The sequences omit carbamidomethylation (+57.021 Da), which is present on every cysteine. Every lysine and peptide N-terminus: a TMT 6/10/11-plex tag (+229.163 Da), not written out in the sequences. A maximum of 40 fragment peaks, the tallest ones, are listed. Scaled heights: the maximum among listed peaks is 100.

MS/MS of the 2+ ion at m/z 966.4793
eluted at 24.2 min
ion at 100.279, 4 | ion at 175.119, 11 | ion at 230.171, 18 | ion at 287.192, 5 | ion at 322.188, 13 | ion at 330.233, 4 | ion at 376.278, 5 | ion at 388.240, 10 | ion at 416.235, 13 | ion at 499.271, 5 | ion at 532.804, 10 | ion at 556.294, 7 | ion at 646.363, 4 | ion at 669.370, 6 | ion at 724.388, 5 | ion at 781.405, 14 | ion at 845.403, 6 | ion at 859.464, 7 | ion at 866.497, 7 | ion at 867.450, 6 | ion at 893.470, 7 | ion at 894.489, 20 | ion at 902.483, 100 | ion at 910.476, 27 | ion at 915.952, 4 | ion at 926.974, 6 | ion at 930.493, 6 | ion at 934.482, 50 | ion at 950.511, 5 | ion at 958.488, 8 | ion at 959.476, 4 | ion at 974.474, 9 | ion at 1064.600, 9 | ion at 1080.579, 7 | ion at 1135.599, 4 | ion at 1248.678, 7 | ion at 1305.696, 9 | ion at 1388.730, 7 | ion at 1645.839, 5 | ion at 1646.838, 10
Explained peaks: [(175.119, "y1"), (974.474, "y10"), (287.192, "b1"), (416.235, "b2"), (845.403, "b7"), (958.488, "b8"), (669.370, "y7-64"), (910.476, "y10-64"), (1080.579, "y12-64"), (1248.678, "y14-64"), (1305.696, "y15-64"), (499.271, "b3-64"), (556.294, "b4-64"), (724.388, "b6-64"), (781.405, "b7-64"), (894.489, "b8-64"), (1135.599, "b11-64"), (388.240, "a2"), (930.493, "a8"), (934.482, "prec-64^2"), (230.171, "tag ion")]
Interpretation: GEM(ox)GPAGIP(ox)GAP(ox)GLM(ox)GAR
Match probability: 35%
Runners-up: GEMGP(ox)AGIP(ox)GAP(ox)GLM(ox)GAR, probability 5%

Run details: This one is from Homo sapiens. Quantitative proteomics comparing synovial tissue from rheumatoid arthritis and osteoarthritis patients undergoing joint replacement. Patient samples were pooled into three groups per disease, TMT-labelled, combined into one multiplex and fractionated by high pH reversed phase; each run is one fraction of the mixed sample. Recorded for this sample: run type: fraction series; material: synovial tissue; mixed groups: rheumatoid arthritis pools and osteoarthritis pools; extract: high pH reversed-phase peptide fraction. Peptides were produced with trypsin as the protease. These are HCD spectra acquired on Q Exactive.